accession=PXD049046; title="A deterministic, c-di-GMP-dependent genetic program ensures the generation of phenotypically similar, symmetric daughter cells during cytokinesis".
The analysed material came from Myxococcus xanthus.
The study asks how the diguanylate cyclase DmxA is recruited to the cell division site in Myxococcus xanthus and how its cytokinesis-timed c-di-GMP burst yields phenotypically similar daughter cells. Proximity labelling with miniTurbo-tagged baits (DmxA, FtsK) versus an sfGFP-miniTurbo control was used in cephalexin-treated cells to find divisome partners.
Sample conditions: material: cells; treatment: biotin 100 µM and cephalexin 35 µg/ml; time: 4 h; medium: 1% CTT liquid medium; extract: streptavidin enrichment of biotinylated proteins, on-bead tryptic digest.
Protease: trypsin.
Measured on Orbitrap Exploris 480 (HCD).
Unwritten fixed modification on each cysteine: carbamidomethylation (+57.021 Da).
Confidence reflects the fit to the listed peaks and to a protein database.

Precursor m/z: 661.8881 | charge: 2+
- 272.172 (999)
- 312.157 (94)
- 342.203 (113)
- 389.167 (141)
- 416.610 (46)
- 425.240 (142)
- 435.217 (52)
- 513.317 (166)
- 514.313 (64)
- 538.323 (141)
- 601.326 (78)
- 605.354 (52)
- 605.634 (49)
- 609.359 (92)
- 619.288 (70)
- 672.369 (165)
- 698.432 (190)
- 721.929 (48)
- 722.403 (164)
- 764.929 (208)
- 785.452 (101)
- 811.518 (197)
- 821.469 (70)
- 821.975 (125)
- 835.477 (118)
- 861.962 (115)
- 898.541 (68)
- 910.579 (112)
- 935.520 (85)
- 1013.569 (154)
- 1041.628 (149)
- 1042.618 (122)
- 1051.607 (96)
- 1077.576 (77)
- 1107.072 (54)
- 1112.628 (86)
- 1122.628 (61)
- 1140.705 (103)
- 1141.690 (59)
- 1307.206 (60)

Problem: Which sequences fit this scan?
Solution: LPVDLLALTDPR
Estimated probability: 99%
Not ruled out: -

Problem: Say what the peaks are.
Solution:
272.172: y2
672.369: y6
1013.569: y9
425.240: b4
538.323: b5
342.203: int(DLL)
785.452: y7
1051.607: b10
312.157: int(PVD)
609.359: int(PVDLLA)
1112.628: y10
601.326: y5
898.541: y8
605.354: y11^2+

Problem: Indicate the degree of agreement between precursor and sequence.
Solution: Against the calculated m/z of 661.8876, the error is +0.8 ppm.

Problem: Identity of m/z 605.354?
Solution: At m/z 605.354 the ion is y11^2+, which denotes the last 11 residues (PVDLLALTDPR), charge 2+.